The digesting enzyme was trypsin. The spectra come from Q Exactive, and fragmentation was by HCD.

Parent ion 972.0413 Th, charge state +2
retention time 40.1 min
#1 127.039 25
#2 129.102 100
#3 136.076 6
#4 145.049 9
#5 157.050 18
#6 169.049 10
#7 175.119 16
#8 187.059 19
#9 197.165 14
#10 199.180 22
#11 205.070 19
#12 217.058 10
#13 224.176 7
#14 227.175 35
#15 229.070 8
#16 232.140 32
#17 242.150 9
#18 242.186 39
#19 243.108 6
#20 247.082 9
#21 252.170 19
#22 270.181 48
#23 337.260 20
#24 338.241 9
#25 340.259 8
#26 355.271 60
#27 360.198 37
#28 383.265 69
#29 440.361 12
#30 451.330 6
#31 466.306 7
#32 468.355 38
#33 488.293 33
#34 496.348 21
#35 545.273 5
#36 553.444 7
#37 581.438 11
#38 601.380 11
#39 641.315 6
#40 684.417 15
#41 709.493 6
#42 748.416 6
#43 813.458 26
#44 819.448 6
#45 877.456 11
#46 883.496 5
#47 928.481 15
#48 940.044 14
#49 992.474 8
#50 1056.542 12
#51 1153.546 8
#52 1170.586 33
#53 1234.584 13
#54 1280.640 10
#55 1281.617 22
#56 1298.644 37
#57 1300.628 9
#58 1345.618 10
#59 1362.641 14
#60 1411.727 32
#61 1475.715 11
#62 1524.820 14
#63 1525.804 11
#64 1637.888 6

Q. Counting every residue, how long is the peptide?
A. 16 residues in total.

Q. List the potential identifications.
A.
1. IKLLIQNQDEM[Oxidation]IKQGR, probability 0.98

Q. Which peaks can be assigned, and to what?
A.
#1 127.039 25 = n/a
#2 129.102 100 = n/a
#3 136.076 6 = n/a
#4 145.049 9 = n/a
#5 157.050 18 = n/a
#6 169.049 10 = n/a
#7 175.119 16 = y1
#8 187.059 19 = n/a
#9 197.165 14 = n/a
#10 199.180 22 = n/a
#11 205.070 19 = n/a
#12 217.058 10 = n/a
#13 224.176 7 = b2-H2O
#14 227.175 35 = n/a
#15 229.070 8 = n/a
#16 232.140 32 = y2
#17 242.150 9 = n/a
#18 242.186 39 = b2
#19 243.108 6 = n/a
#20 247.082 9 = n/a
#21 252.170 19 = n/a
#22 270.181 48 = n/a
#23 337.260 20 = b3-H2O
#24 338.241 9 = b3-NH3
#25 340.259 8 = internal LLI
#26 355.271 60 = b3
#27 360.198 37 = y3
#28 383.265 69 = n/a
#29 440.361 12 = a4
#30 451.330 6 = b4-NH3
#31 466.306 7 = n/a
#32 468.355 38 = b4
#33 488.293 33 = y4
#34 496.348 21 = n/a
#35 545.273 5 = n/a
#36 553.444 7 = a5
#37 581.438 11 = b5
#38 601.380 11 = y5
#39 641.315 6 = n/a
#40 684.417 15 = y6-CH4SO
#41 709.493 6 = b6
#42 748.416 6 = y6
#43 813.458 26 = y7-CH4SO
#44 819.448 6 = n/a
#45 877.456 11 = y7
#46 883.496 5 = n/a
#47 928.481 15 = y8-CH4SO
#48 940.044 14 = precursor-CH4SO²⁺
#49 992.474 8 = y8
#50 1056.542 12 = y9-CH4SO
#51 1153.546 8 = n/a
#52 1170.586 33 = y10-CH4SO
#53 1234.584 13 = y10
#54 1280.640 10 = n/a
#55 1281.617 22 = n/a
#56 1298.644 37 = y11-CH4SO
#57 1300.628 9 = n/a
#58 1345.618 10 = y11-NH3
#59 1362.641 14 = y11
#60 1411.727 32 = y12-CH4SO
#61 1475.715 11 = y12
#62 1524.820 14 = y13-CH4SO
#63 1525.804 11 = n/a
#64 1637.888 6 = y14-CH4SO

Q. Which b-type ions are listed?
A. b2, b3, b4, b5 and b6.